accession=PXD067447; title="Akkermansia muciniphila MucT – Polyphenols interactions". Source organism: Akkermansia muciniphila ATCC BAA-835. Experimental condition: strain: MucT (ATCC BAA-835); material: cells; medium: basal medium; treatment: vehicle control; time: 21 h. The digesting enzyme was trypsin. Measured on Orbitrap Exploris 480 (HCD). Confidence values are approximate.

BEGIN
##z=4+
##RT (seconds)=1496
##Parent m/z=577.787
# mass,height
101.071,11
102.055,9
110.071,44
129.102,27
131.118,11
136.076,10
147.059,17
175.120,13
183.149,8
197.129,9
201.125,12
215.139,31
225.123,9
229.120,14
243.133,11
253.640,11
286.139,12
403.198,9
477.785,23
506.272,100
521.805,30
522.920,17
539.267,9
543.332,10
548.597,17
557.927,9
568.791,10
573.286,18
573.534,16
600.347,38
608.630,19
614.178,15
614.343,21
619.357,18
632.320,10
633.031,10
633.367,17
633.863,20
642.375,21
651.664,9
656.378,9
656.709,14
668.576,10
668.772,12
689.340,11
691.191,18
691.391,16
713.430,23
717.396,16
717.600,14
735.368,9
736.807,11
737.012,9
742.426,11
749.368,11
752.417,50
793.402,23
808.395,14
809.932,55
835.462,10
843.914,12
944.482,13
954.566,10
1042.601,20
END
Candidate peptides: {"ELLEHAASGHSVFHC(+71.04)LPAYR": 0.90}
Calculated mass: 2307.1219 Da; Source protein: Ornithine carbamoyltransferase (arcB, B2UML6); Measured neutral mass: 2307.119 Da
Assigned peaks: y4 (506.272); Imm-H (110.071); a2 (215.139); y6 (793.402); y16(3+) (608.630); precursor-18(4+) (573.286); y5 (619.357); precursor-17(4+) (573.534); y14(2+) (808.395); y1 (175.120); y15(2+) (843.914); b2 (243.133); b14-18(2+) (749.368); y18(3+) (689.340); y4(2+) (253.640); y10(2+) (632.320); Imm-Y (136.076); a1 (102.055); b2-18 (225.123); y8(2+) (539.267)